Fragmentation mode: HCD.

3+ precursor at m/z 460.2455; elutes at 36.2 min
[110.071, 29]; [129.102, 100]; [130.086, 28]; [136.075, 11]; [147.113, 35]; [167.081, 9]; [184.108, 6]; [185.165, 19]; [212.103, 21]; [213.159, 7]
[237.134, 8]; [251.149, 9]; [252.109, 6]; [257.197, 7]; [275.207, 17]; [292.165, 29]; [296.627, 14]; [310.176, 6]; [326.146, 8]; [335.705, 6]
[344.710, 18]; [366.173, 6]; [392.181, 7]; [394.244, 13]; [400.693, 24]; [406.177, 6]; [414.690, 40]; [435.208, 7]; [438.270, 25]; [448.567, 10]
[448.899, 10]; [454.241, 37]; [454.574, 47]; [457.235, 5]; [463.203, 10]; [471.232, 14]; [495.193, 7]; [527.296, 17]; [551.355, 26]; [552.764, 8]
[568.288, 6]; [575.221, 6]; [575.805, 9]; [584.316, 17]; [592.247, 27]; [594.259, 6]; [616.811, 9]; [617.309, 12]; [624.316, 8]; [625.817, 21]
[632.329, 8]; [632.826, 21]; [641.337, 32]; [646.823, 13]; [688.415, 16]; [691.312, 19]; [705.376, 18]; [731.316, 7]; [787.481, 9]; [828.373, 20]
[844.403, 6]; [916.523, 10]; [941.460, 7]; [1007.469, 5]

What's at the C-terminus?
Lysine, written K.

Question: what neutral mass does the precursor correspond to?
1377.715 Da, i.e. (m/z − 1.00728) × 3.

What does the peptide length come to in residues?
11 residues.

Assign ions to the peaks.
imm. H = 110.071, y1-H2O = 129.102, y1-NH3 = 130.086, imm. Y = 136.075, y1 = 147.113, a2 = 184.108, b2 = 212.103, VH internal = 237.134, HI internal = 251.149, NH internal = 252.109, y2-H2O = 257.197, y2 = 275.207, YK internal = 292.165, b5++ = 296.627, b3 = 326.146, y5++ = 344.710, y6++ = 394.244, b7-NH3++ = 406.177, b7++ = 414.690, a4 = 435.208, y3 = 438.270, p-H2O+++ = 454.241, p-NH3+++ = 454.574, b4 = 463.203, b8++ = 471.232, NNHE internal = 495.193, y8++ = 527.296, y4 = 551.355, b9++ = 552.764, b5-NH3 = 575.221, y9-NH3++ = 575.805, y9++ = 584.316, b5 = 592.247, b10++ = 616.811, b10++ isotope = 617.309, y10-H2O++ = 632.329, y10-NH3++ = 632.826, y10++ = 641.337, y5 = 688.415, b6 = 691.312, y6 = 787.481, b7 = 828.373, y7 = 916.523, b8 = 941.460

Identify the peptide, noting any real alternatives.
PNNHEVHIYKK [0.99]